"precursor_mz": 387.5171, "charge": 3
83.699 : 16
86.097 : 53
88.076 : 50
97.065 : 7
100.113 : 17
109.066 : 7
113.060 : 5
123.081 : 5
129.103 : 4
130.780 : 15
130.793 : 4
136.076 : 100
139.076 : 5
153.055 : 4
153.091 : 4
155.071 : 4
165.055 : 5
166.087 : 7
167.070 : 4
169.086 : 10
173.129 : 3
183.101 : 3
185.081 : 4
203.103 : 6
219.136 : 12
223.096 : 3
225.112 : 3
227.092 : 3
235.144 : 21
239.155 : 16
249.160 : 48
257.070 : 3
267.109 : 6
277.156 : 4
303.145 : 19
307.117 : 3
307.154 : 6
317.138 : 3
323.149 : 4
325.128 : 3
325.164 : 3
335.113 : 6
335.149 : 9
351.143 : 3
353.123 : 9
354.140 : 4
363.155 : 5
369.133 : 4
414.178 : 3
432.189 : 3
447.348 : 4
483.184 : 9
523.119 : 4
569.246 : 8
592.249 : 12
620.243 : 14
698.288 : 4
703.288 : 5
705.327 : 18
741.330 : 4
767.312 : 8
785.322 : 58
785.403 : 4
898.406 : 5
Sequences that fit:
#1 VYISEHEHF, 0.99
Molecular formula: C54H73N13O16; Share of listed intensity explained: 51%; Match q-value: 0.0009; Precursor neutral mass: 1159.529 Da
Peak annotations: y1 +F at 166.087, y2 +H at 303.145, y3 +E at 432.189, y4 +H at 569.246, y5 +E at 698.288, y6 +S at 785.322, y7 +I at 898.406, y3-H2O at 414.178, y6-H2O at 767.312, a2 at 235.144, internal YI-CO at 249.160, internal EH at 267.109, internal YI at 277.156, internal SEH at 354.140, internal SEHE at 483.184, imm(L/I) at 86.097, imm(Y) at 136.076

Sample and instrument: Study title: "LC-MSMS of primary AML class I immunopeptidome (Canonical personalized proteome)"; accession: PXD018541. This one is from Homo sapiens. The sample: material: leukemic blasts; clinical group: acute myeloid leukemia; extract: MHC class I peptides. No protease digestion was performed before the peptides were measured. The mass spectrometer was Q Exactive HF.